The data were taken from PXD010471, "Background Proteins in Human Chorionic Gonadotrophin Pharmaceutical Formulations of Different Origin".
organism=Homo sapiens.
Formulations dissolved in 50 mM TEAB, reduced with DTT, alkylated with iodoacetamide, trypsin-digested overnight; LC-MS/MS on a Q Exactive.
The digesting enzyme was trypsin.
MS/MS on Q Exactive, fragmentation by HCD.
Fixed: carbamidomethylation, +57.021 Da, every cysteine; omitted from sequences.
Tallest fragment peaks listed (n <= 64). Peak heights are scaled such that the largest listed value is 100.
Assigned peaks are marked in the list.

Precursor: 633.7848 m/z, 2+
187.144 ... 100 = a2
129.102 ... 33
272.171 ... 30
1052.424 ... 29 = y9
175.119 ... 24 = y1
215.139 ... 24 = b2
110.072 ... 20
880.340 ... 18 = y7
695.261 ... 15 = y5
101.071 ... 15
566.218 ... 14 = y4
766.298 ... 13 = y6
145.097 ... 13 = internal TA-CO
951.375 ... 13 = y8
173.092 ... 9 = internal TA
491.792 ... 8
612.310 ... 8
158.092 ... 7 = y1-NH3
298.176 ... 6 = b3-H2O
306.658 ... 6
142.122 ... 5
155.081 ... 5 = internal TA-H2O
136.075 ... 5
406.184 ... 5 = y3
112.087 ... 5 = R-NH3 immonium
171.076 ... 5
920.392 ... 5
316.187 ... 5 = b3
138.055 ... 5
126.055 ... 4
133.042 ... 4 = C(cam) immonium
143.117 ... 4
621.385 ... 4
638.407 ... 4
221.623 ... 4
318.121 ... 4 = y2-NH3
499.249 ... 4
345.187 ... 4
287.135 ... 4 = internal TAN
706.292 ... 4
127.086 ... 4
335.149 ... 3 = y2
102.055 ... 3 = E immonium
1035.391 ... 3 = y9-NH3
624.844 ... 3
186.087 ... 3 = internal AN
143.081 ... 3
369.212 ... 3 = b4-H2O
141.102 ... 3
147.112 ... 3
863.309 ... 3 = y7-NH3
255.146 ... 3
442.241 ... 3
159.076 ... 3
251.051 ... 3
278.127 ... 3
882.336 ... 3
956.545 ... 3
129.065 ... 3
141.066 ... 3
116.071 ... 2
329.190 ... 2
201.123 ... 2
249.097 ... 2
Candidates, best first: {"TITANAECACR": "99%"}
Modifications: only the fixed ones
Elemental formula: C48H83N17O19S2
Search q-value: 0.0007
Source protein: CD27 antigen (CD27, P26842)
Protein positions: 97-107
Species: Homo sapiens
Order not shown by the fragments: T1-I2